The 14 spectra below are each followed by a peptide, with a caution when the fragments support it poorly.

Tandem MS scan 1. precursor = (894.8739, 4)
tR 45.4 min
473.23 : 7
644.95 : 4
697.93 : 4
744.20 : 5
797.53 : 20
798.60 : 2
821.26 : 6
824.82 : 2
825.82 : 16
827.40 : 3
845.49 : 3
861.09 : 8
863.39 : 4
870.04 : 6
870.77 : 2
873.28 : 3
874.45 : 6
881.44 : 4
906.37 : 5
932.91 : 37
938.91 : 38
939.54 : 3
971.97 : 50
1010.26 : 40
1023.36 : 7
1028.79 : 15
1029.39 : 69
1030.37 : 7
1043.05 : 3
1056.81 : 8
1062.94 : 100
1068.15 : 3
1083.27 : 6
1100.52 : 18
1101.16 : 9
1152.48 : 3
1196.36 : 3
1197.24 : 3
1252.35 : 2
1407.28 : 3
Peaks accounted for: 473.23 = b_4-H2O | 697.93 = y_12(2+) | 932.91 = y_24-H2O(3+) | 938.91 = y_24(3+) | 971.97 = y_25(3+) | 1010.26 = y_26(3+) | 1029.39 = y_27(3+) | 1062.94 = y_28(3+) | 1100.52 = y_29(3+)
Proposed sequence: EFITGDVEPTDAESAWHS(+79.97)ENEEEDKLAGDM(+15.99)K as its M+1 isotope
Estimated confidence: outside chance, 30%
Alternative assignments: EFITGDVEPTDAES(+79.97)AWHSENEEEDKLAGDM(+15.99)K as its M+1 isotope (outside chance, 25%); EFIT(+79.97)GDVEPTDAESAWHSENEEEDKLAGDM(+15.99)K as its M+1 isotope (outside chance, 10%); EFITGDVEPT(+79.97)DAESAWHSENEEEDKLAGDM(+15.99)K as its M+1 isotope (outside chance, 10%)
The site of the modification is ambiguous.

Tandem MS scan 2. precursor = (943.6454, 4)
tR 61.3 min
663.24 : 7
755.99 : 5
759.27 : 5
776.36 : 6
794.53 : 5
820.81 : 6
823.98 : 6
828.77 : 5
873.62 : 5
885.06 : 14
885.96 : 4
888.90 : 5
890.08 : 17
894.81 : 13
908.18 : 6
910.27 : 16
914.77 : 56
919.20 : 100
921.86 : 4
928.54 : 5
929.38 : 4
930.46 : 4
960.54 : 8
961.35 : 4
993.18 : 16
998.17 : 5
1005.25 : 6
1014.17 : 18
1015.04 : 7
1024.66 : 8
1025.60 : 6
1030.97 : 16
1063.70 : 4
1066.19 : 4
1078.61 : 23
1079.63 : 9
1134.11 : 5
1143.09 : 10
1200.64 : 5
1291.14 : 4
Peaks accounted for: 663.24 = b_6-H3PO4 | 759.27 = b_13-H3PO4(2+) | 776.36 = b_7-H3PO4 | 823.98 = b_14-H3PO4(2+) | 885.06 = y_16(2+) | 919.20 = p-H3PO4(4+) | 993.18 = b_16-H2O(2+) or b_16-NH3(2+) | 1014.17 = y_18(2+) | 1024.66 = y_10 | 1025.60 = y_10 M+1 | 1078.61 = y_19(2+) | 1143.09 = y_20(2+) | 1200.64 = y_21(2+) | 1291.14 = y_22(2+)
Proposed sequence: N(+0.98)HT(+79.97)PMVINSDT(+79.97)DEEEEEEEEEVSAALTLAHLK as its M+1 isotope
Estimated confidence: favoured, 75%
Alternative assignments: NHT(+79.97)PMVIN(+0.98)SDT(+79.97)DEEEEEEEEEVSAALTLAHLK as its M+1 isotope (outside chance, 10%)

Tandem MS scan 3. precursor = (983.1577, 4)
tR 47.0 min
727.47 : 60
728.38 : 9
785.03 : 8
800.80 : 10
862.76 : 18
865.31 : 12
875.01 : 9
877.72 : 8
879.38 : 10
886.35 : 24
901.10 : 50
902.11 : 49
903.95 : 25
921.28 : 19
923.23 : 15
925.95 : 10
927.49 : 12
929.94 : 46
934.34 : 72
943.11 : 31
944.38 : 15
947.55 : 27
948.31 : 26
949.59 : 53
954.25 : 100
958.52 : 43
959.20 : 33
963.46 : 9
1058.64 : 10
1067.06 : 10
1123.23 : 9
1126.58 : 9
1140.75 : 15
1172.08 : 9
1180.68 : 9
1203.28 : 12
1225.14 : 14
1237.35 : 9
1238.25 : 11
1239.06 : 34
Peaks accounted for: 727.47 = y_12(2+) | 785.03 = y_13(2+) | 865.31 = y_22(3+) | 927.49 = y_8 | 958.52 = p-H3PO4(4+) | 1058.64 = y_18(2+) | 1172.08 = b_20-H2O(2+)
Proposed sequence: ANTS(+79.97)S(+79.97)DLEKDDDAYKTEDSDDIHFEPVVQMPEK as its M+1 isotope
Estimated confidence: outside chance, 10%
Alternative assignments: ANTSS(+79.97)DLEKDDDAYKTEDS(+79.97)DDIHFEPVVQMPEK as its M+1 isotope (outside chance, 10%); ANTS(+79.97)SDLEKDDDAYKTEDS(+79.97)DDIHFEPVVQMPEK as its M+1 isotope (outside chance, 10%)
The site of the modification is ambiguous.

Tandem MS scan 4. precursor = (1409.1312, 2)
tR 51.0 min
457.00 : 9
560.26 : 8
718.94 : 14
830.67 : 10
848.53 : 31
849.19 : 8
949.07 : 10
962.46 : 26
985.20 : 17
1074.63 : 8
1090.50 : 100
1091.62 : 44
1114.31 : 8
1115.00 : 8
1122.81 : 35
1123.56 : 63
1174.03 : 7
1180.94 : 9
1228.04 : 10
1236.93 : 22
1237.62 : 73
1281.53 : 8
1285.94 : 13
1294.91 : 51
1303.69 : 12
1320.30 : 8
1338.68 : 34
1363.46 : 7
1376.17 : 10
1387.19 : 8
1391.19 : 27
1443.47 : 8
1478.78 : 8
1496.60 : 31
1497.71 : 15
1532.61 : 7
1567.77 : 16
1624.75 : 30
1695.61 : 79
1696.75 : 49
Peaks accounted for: 848.53 = y_16(2+) | 849.19 = b_7 | 985.20 = y_19(2+) | 1090.50 = y_9 | 1091.62 = y_9 M+1 | 1122.81 = y_21(2+) | 1180.94 = y_22(2+) | 1228.04 = y_23-H2O(2+) | 1236.93 = y_23(2+) | 1237.62 = y_10 | 1294.91 = y_24(2+) | 1338.68 = y_11 | 1478.78 = y_13-H2O | 1496.60 = y_13 | 1497.71 = y_13 M+1 | 1567.77 = y_14 | 1624.75 = y_15 | 1695.61 = y_16 | 1696.75 = y_16 M+1
Proposed sequence: (+43.01)-ADDLDFETGDAGASATFPMQC(+57.02)SALRK
Estimated confidence: outside chance, 35%
Alternative assignments: n/a

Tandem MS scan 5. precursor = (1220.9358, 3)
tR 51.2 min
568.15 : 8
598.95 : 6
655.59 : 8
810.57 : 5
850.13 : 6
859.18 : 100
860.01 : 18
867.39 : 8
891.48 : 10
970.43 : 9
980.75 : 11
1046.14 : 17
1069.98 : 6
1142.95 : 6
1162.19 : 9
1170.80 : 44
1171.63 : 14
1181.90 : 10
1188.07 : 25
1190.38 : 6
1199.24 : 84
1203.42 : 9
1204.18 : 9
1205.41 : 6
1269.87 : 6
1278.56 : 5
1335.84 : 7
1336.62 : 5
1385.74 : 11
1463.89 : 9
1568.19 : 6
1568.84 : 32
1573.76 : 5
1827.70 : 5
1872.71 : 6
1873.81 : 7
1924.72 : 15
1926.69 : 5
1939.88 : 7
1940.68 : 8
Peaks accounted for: 598.95 = y_10(2+) | 655.59 = y_11(2+) | 810.57 = y_15(2+) | 859.18 = y_16(2+) | 891.48 = b_10-H3PO4 | 980.75 = y_19(2+) | 1046.14 = y_31(3+) | 1170.80 = y_23(2+) | 1188.07 = p-H3PO4(3+) | 1278.56 = y_25(2+) | 1335.84 = y_26(2+) | 1568.19 = y_31(2+) | 1924.72 = b_20-H2O
Proposed sequence: S(+79.97)LDGAPIGVVDQSPPGEGSVPGPGVISYTTIQDGRR as its M+2 isotope
Estimated confidence: uncertain, 55%
Alternative assignments: S(+79.97)LDGAPIGVVDQ(+0.98)SPPGEGSVPGPGVISYTTIQDGRR as its M+1 isotope (outside chance, 20%); S(+79.97)LDGAPIGVVDQSPPGEGSVPGPGVISYTTIQ(+0.98)DGRR as its M+1 isotope (outside chance, 5%)
Deamidation and a 13C precursor both add about 1 Da.

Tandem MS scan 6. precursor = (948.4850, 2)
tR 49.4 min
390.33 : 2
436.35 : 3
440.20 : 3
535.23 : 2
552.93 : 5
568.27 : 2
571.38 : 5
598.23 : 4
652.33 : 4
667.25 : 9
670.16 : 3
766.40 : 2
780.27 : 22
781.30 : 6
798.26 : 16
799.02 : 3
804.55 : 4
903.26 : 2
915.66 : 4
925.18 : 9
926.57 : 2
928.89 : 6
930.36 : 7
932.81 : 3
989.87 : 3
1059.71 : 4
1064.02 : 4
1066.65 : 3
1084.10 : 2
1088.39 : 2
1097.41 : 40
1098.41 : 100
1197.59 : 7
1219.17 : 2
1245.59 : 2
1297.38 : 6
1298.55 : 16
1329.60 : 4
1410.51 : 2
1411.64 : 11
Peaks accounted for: 598.23 = b_6 | 798.26 = b_8 | 930.36 = y_7 | 1098.41 = y_9 | 1197.59 = y_10 | 1298.55 = y_11 | 1411.64 = y_12
Proposed sequence: VQSAVITVPAYFN(+0.98)DSQR
Estimated confidence: uncertain, 60%
Alternative assignments: VQSAVITVPAYFNDSQ(+0.98)R (outside chance, 15%)
The site of the modification is ambiguous.

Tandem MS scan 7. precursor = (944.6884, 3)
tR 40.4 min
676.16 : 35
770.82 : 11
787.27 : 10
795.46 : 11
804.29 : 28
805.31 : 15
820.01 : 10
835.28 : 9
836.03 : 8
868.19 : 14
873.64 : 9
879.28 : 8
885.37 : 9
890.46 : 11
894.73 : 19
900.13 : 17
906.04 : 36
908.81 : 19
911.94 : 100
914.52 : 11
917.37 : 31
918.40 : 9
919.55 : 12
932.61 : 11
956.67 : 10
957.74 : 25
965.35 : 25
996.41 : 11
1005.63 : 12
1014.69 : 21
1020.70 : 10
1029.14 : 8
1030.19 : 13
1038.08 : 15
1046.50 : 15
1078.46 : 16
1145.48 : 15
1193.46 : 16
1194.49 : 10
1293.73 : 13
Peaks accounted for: 676.16 = y_6 | 770.82 = b_15-H3PO4(2+) | 787.27 = y_7-NH3 | 804.29 = y_7 | 820.01 = b_15(2+) | 835.28 = b_8-H3PO4 | 906.04 = y_16(2+) | 908.81 = b_17-H3PO4(2+) | 911.94 = p-H3PO4(3+) | 917.37 = y_8 | 918.40 = y_8 M+1 | 957.74 = b_17(2+) | 965.35 = b_18-H3PO4(2+) | 1046.50 = y_9 | 1078.46 = b_19(2+) | 1193.46 = y_10 | 1194.49 = y_10 M+1 | 1293.73 = b_23(2+)
Proposed sequence: T(+79.97)GAS(+79.97)QGRDSDSDDGEFEIQAEDDAR as its M+1 isotope
Estimated confidence: outside chance, 20%
Alternative assignments: TGAS(+79.97)QGRDS(+79.97)DSDDGEFEIQAEDDAR as its M+1 isotope (outside chance, 20%); TGAS(+79.97)QGRDSDS(+79.97)DDGEFEIQAEDDAR as its M+1 isotope (outside chance, 15%); T(+79.97)GASQGRDS(+79.97)DSDDGEFEIQAEDDAR as its M+1 isotope (outside chance, 10%)
The site of the modification is ambiguous.

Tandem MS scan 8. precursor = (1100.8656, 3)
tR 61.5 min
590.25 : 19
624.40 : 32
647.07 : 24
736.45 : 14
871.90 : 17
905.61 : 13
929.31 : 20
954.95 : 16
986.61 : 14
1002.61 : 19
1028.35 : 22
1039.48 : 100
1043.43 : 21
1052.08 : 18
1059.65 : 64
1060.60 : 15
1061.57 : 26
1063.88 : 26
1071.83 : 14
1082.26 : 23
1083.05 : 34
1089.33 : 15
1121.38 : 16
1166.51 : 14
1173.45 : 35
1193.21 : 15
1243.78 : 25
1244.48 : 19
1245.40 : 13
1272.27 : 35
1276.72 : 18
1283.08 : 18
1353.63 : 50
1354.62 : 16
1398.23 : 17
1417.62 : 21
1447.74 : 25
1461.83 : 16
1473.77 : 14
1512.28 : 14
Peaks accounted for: 590.25 = y_6-NH3 | 871.90 = y_16(2+) | 929.31 = y_17(2+) | 954.95 = b_17-H2O(2+) | 986.61 = y_18(2+) | 1028.35 = b_18(2+) | 1043.43 = y_19(2+) | 1059.65 = y_10 | 1060.60 = y_10 M+1 | 1063.88 = b_19(2+) | 1082.26 = b_10-H2O | 1121.38 = b_20(2+) | 1173.45 = y_11 | 1193.21 = y_22(2+) | 1243.78 = y_23(2+) | 1244.48 = y_12 | 1245.40 = y_12 M+1 | 1272.27 = y_24(2+) | 1283.08 = b_23(2+) | 1353.63 = y_25(2+) | 1461.83 = y_27(2+) | 1512.28 = y_28(2+)
Proposed sequence: YLTESYGTGQDIDDRIVEANPLLEAFGNAK as its M+1 isotope
Estimated confidence: favoured, 65%
Alternative assignments: YLTESYGTGQDIDDRIVEAN(+0.98)PLLEAFGNAK (outside chance, 5%)
Deamidation and a 13C precursor both add about 1 Da.

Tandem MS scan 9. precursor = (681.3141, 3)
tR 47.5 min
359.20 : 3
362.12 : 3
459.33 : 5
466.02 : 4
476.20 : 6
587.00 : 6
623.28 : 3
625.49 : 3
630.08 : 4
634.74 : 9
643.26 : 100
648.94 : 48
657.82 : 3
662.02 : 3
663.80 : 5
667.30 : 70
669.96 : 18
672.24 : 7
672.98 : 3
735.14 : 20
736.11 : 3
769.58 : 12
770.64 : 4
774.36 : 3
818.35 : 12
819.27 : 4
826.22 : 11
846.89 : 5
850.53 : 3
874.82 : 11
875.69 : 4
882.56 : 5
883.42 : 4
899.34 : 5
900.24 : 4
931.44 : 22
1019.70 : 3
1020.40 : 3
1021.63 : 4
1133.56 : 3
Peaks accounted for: 643.26 = b_19-H2O(2+) | 769.58 = b_21(2+) | 850.53 = y_9 | 1021.63 = y_12
Proposed sequence: GGGGGGGGSFRGGGGGGGGSFRGGGR as its M+3 isotope
Estimated confidence: outside chance, 30%
Alternative assignments: n/a

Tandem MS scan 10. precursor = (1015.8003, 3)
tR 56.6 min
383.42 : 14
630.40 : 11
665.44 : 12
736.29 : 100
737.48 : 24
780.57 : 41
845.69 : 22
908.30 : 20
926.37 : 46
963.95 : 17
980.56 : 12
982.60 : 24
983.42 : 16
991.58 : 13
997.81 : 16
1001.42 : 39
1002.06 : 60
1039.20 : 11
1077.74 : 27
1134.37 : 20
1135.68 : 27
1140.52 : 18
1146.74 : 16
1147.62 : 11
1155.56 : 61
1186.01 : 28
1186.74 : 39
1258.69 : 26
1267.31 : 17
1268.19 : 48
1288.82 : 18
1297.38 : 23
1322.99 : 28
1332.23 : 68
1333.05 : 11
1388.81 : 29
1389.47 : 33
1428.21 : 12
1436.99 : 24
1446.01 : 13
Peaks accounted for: 383.42 = b_3 | 665.44 = y_5 | 736.29 = y_6 | 737.48 = y_6 M+1 | 780.57 = y_13(2+) | 845.69 = y_21(3+) | 908.30 = y_8 | 926.37 = y_23(3+) | 963.95 = y_24(3+) | 1039.20 = y_9 | 1135.68 = y_19(2+) | 1140.52 = y_10 | 1146.74 = b_19-H2O(2+) | 1155.56 = b_19(2+) | 1186.01 = y_20(2+) | 1258.69 = y_21-H2O(2+) | 1297.38 = b_22(2+) | 1322.99 = y_22-H2O(2+) | 1332.23 = y_22(2+) | 1388.81 = y_23(2+)
Proposed sequence: (+43.01)-LLLEYTDTSYEDKKYTMGDAPDYDR
Estimated confidence: favoured, 80%
Alternative assignments: n/a

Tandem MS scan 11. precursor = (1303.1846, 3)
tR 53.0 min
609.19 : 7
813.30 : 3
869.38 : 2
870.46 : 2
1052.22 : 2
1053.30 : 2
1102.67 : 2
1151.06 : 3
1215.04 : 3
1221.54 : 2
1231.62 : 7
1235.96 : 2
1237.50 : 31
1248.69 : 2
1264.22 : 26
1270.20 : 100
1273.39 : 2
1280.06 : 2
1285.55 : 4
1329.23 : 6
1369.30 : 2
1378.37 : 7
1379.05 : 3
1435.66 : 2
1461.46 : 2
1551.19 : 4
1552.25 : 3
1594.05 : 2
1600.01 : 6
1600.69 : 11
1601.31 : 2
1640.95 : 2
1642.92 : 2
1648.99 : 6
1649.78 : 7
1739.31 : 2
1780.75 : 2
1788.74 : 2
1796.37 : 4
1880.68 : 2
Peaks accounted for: 609.19 = b_5 | 869.38 = b_7 | 1221.54 = b_31-H3PO4(3+) | 1231.62 = y_10-NH3 | 1248.69 = y_10 | 1264.22 = b_21-NH3(2+) | 1270.20 = p-H3PO4(3+) | 1285.55 = y_21(2+) | 1379.05 = y_23(2+) | 1600.69 = y_27-H3PO4(2+) | 1788.74 = y_29(2+) | 1796.37 = b_30-H3PO4(2+) | 1880.68 = b_31(2+)
Proposed sequence: SKDYDPYS(+79.97)DGETC(+57.02)SQGS(+79.97)EDN(+0.98)FDKELQQYIQAK as its M+1 isotope
Estimated confidence: outside chance, 30%
Alternative assignments: SKDYDPYS(+79.97)DGETC(+57.02)S(+79.97)QGSEDNFDKELQQYIQAK as its M+2 isotope (outside chance, 15%); SKDYDPYS(+79.97)DGETC(+57.02)SQGS(+79.97)EDNFDKELQQYIQAK as its M+2 isotope (outside chance, 15%); SKDYDPYS(+79.97)DGETC(+57.02)SQ(+0.98)GS(+79.97)EDNFDKELQQYIQAK as its M+1 isotope (outside chance, 10%)

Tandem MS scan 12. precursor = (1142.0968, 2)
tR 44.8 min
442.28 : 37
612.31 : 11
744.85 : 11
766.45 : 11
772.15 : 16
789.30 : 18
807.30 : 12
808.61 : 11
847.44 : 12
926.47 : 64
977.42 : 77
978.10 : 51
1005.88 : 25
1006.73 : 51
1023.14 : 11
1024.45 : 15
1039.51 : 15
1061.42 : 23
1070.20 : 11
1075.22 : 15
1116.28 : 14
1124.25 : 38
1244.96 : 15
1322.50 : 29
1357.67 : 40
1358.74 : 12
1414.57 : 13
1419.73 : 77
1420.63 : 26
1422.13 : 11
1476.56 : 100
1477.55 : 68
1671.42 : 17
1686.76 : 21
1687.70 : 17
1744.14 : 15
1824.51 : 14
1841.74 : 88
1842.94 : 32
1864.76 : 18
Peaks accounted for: 442.28 = y_4 | 612.31 = y_6 | 789.30 = b_9-H2O | 807.30 = b_9 | 847.44 = b_10-NH3 | 926.47 = y_9 | 977.42 = y_20(2+) | 1005.88 = y_21(2+) | 1039.51 = y_10 | 1070.20 = y_22(2+) | 1322.50 = y_13 | 1357.67 = b_15 | 1358.74 = b_15 M+1 | 1414.57 = b_16 | 1419.73 = y_14 | 1420.63 = y_14 M+1 | 1476.56 = y_15 | 1477.55 = y_15 M+1 | 1686.76 = y_17 | 1687.70 = y_17 M+1 | 1744.14 = y_18 | 1841.74 = b_20 | 1842.94 = b_20 M+1
Proposed sequence: GSQGPP(+15.99)GPIGPP(+15.99)GLIGEQGIP(+15.99)GPR
Estimated confidence: favoured, 65%
Alternative assignments: n/a

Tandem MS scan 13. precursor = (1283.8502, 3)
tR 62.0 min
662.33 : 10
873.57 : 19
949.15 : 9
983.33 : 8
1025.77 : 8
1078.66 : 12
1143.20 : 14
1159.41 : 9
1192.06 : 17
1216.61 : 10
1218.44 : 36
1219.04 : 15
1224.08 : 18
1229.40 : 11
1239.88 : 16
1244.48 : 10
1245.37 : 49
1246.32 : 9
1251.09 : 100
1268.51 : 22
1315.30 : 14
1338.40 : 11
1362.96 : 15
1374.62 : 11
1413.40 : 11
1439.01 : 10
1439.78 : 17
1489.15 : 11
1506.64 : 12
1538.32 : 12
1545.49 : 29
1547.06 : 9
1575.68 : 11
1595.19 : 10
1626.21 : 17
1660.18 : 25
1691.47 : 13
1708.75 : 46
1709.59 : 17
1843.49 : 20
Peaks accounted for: 662.33 = b_6-H3PO4 | 873.57 = b_7 | 1078.66 = y_19(2+) | 1143.20 = y_20(2+) | 1251.09 = p-H3PO4(3+) | 1315.30 = b_21-H3PO4(2+) | 1413.40 = b_22(2+) | 1489.15 = y_25(2+) | 1545.49 = y_26(2+) | 1575.68 = b_26-H2O(2+) | 1595.19 = y_27(2+) | 1626.21 = b_27-H2O(2+) | 1660.18 = y_29-H3PO4(2+) | 1691.47 = b_28(2+) | 1708.75 = y_29(2+) | 1843.49 = b_31-H2O(2+)
Proposed sequence: NHT(+79.97)PMVINS(+79.97)DT(+79.97)DEEEEEEEEEVSAALTLAHLK
Estimated confidence: uncertain, 40%
Alternative assignments: NHT(+79.97)PMVINS(+79.97)DTDEEEEEEEEEVS(+79.97)AALTLAHLK (outside chance, 15%); NHT(+79.97)PMVINSDTDEEEEEEEEEVS(+79.97)AALT(+79.97)LAHLK (outside chance, 10%); NHT(+79.97)PMVINS(+79.97)DTDEEEEEEEEEVSAALT(+79.97)LAHLK (outside chance, 10%)
The site of the modification is ambiguous.

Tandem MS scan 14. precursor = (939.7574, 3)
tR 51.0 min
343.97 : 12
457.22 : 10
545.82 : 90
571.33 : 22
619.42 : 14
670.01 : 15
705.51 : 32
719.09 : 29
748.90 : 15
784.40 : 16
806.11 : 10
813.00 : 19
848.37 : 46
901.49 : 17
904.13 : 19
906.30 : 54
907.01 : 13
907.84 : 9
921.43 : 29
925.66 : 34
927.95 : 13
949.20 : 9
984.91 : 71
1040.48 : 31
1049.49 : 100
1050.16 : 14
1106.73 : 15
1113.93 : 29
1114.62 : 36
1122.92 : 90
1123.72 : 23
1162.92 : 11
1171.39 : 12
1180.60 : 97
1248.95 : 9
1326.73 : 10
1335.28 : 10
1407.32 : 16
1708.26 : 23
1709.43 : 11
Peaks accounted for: 545.82 = y_9(2+) | 619.42 = y_10(2+) | 670.01 = y_11(2+) | 748.90 = y_13(2+) | 784.40 = y_14(2+) | 813.00 = y_15(2+) | 848.37 = y_16(2+) | 904.13 = b_18-H2O(2+) | 906.30 = y_17(2+) | 925.66 = y_18-H2O(2+) | 984.91 = y_19(2+) | 1040.48 = y_20-H2O(2+) | 1049.49 = y_20(2+) | 1122.92 = y_21(2+) or b_21(2+) | 1180.60 = y_22(2+) | 1248.95 = b_24-H2O(2+)
Proposed sequence: (+43.01)-ADDLDFETGDAGASATFPMQC(+57.02)SALRK
Estimated confidence: outside chance, 35%
Alternative assignments: n/a

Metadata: The sample derives from Mus musculus. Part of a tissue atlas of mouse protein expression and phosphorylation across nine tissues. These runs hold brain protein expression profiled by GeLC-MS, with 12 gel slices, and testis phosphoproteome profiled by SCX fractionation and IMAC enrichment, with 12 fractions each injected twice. The protease here was trypsin. For these measurements the instrument was LTQ Orbitrap and fragmentation was done by CID. The fragment scans are low resolution (about ±0.5 m/z).